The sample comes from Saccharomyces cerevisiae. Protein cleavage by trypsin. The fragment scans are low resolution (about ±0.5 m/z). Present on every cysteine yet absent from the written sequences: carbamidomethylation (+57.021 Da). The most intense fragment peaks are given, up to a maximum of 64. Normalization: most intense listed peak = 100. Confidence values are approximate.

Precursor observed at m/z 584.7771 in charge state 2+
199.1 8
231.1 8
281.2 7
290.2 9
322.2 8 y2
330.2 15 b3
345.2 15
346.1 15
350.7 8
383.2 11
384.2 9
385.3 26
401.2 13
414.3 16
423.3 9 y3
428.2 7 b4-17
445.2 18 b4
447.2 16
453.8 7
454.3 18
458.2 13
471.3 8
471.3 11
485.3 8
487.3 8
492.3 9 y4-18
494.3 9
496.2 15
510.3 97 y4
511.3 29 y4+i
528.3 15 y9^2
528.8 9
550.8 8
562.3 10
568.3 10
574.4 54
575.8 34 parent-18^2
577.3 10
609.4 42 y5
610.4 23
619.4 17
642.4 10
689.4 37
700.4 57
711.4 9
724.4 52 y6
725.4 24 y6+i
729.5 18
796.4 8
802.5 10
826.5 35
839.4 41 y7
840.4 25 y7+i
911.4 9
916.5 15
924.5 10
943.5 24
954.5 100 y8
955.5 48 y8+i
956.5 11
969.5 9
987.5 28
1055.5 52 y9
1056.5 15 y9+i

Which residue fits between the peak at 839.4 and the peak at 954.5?
They sit 115.1 apart, and that matches aspartate (D) (residue mass 115.0).

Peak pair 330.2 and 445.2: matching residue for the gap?
Subtraction gives 115.0, which matches the residue mass of aspartate (D) (115.0).

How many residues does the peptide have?
It contains 10 residues.

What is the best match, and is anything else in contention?
LTDDDVSTFR
Probability correct: 0.99

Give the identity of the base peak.
m/z 954.5 is assigned as y8, that is, the last 8 residues (DDDVSTFR), charge 1+.

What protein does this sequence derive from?
Trans-acting factor D (RAF1, Q06891), residues 22 to 31.

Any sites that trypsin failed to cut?
The peptide contains none.

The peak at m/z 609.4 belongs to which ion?
For m/z 609.4, the assignment is y5: the last 5 residues (VSTFR), charge 1+.